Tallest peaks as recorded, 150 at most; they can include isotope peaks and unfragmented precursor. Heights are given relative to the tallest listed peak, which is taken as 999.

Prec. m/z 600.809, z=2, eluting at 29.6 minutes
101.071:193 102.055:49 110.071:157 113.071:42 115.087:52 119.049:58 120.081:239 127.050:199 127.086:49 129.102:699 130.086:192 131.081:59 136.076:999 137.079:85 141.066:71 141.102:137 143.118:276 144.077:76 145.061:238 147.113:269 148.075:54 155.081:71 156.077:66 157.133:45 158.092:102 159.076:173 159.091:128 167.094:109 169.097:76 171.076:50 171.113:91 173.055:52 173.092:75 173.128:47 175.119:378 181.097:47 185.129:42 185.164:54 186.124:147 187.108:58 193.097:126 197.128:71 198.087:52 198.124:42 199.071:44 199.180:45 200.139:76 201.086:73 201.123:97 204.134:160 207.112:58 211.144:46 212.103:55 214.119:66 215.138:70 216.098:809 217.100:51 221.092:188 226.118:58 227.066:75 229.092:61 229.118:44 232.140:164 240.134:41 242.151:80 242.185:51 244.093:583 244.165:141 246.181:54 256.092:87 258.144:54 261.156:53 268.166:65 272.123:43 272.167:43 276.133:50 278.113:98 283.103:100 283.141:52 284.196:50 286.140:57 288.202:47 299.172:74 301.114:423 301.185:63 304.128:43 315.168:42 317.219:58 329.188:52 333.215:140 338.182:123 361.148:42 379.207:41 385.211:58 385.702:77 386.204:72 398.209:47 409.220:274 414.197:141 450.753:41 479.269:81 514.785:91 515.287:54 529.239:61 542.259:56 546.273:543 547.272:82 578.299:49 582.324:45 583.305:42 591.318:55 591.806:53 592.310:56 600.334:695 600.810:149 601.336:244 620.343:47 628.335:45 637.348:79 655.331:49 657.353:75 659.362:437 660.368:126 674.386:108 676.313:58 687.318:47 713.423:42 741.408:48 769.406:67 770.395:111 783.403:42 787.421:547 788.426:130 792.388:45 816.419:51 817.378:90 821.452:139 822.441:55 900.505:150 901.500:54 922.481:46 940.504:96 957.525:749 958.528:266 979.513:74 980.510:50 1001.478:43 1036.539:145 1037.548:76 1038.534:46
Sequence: [+57.0215]-DAGLQLHAYR [fair, 75%] / D[+57.0215]AGLQLHAYR [speculative, 15%]
Protein match: Aspartate aminotransferase, mitochondrial (GOT2, P08907)
Location: 142-151
Observed mass: 1199.603 Da
Annotation, assuming the first:
  136.08 immonium Y
  216.10 a(2)
  957.53 y(8)
  244.09 b(2)
  787.42 y(6)
  546.27 y(4)
  659.36 y(5)
  301.11 b(3)
  175.12 y(1)
  143.12 int GL-CO
  409.22 y(3)
  958.53 y(8)+i
  145.06 a(1)
  101.07 immonium Q
  110.07 immonium H
  900.51 y(7)
  600.81 precursor²⁺
  414.20 b(4)
  788.43 y(6)+i
  660.37 y(5)+i
  338.18 y(2)
  770.40 y(6)-NH3
  158.09 y(1)-NH3
  283.10 b(3)-H2O
  940.50 y(8)-NH3
  514.79 y(9)²⁺
  171.11 int GL
  137.08 immonium Y+i
  547.27 y(4)+i
  479.27 y(8)²⁺
  242.15 int LQ
  385.70 y(6)-NH3²⁺
  299.17 int GLQ
  386.20 a(4)
  592.31 precursor-H2O²⁺+i
  542.26 b(5)
  515.29 y(9)²⁺+i
  901.50 y(7)+i
  591.81 precursor-H2O²⁺
  173.06 b(1)
  217.10 a(2)+i
  379.21 int QLH
  450.75 y(7)²⁺

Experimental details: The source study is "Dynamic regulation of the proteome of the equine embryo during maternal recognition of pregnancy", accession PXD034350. Sample species: Equus caballus. Conditions of this sample: material: embryo (conceptus). Cleaved with trypsin. For these measurements the instrument was Q Exactive HF and fragmentation was done by HCD.